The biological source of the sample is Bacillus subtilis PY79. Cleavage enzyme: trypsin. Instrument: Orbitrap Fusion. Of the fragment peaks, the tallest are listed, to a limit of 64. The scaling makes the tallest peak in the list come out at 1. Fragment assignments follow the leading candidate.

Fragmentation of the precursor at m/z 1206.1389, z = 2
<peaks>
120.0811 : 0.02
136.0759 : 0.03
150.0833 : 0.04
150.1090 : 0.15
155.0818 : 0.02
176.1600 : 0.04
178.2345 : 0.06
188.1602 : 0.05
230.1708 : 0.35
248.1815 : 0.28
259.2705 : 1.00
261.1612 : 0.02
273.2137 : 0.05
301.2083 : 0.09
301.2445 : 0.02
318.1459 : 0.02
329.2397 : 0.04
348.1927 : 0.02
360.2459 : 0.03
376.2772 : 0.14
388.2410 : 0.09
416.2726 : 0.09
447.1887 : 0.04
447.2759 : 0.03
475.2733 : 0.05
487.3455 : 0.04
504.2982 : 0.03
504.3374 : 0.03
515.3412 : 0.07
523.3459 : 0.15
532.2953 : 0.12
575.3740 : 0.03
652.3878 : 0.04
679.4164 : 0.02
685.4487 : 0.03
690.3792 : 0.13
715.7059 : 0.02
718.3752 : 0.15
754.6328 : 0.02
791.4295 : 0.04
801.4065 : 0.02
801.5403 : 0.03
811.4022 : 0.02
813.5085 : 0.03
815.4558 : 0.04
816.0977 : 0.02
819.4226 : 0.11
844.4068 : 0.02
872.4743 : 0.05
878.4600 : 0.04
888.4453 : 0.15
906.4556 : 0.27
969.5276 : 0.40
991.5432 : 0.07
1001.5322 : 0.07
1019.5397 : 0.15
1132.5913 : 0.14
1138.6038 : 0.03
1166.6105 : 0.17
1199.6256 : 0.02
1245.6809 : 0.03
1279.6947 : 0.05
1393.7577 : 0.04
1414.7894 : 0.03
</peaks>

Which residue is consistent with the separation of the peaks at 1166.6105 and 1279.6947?
Measured gap 113.0842 versus residue mass 113.0841: a match to leucine or isoleucine (L/I).

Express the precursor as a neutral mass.
Evaluating 2 × (m/z − 1.00728) gives 2410.263 Da.

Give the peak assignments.
y1 +K(tmt) = 376.2772, y2 +F = 523.3459, y3 +E = 652.3878, y4 +Y = 815.4558, y5 +G = 872.4743, y6 +P = 969.5276, y7 +Y = 1132.5913, y8 +I = 1245.6809, b1 +(tmt)-A = 301.2083, b2 +S = 388.2410, b3 +S = 475.2733, b4 +G = 532.2953, b5 +W = 718.3752, b6 +T = 819.4226, b7 +S = 906.4556, b8 +I = 1019.5397, b9 +F = 1166.6105, b10 +I = 1279.6947, b6-H2O = 801.4065, b7-H2O = 888.4453, b8-H2O = 1001.5322, a1 = 273.2137, a2 = 360.2459, a3 = 447.2759, a4 = 504.2982, a5 = 690.3792, a6 = 791.4295, a7 = 878.4600, a8 = 991.5432, int(PG) = 155.0818, int(IF) = 261.1612, int(YPG) = 318.1459, int(SIF) = 348.1927, int(PGYE) = 447.1887, imm. F = 120.0811, imm. Y = 136.0759, intact tag = 230.1708

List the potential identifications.
(tmt)-ASSGWTSIFIYPGYEFK(tmt) - high, 99%

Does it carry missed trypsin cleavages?
Count: 0.